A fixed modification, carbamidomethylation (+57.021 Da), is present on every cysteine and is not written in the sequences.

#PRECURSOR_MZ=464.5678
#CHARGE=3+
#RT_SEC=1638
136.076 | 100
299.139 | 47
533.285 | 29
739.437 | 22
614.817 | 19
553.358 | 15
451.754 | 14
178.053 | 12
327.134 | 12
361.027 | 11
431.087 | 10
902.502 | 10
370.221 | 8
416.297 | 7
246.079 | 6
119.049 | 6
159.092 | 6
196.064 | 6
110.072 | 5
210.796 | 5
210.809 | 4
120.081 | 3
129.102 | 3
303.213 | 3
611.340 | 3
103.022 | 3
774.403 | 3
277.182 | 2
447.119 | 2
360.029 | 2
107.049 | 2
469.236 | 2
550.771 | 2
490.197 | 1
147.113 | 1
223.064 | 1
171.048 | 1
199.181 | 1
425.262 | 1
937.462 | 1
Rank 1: YYYYWHLRK
Estimated probability: 0.99
Could also be: none close
Modifications: none | Matched intensity: 78% | Backbone bonds with an ion: 8 of 8 | From protein: FERM domain-containing protein 6 (FRMD6, Q96NE9) | Species: Homo sapiens | Order taken from the database: none
Assigned peaks: 110.072 -> imm(H); 129.102 -> y1-H2O; 136.076 -> imm(Y); 147.113 -> y1; 159.092 -> imm(W); 277.182 -> y4²⁺; 299.139 -> a2; 303.213 -> y2; 327.134 -> b2; 370.221 -> y5²⁺; 416.297 -> y3; 451.754 -> y6²⁺; 490.197 -> b3; 533.285 -> y7²⁺; 553.358 -> y4; 614.817 -> y8²⁺; 739.437 -> y5; 902.502 -> y6

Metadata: This one is from Homo sapiens. The digestion used trypsin. How were the ions fragmented? By HCD.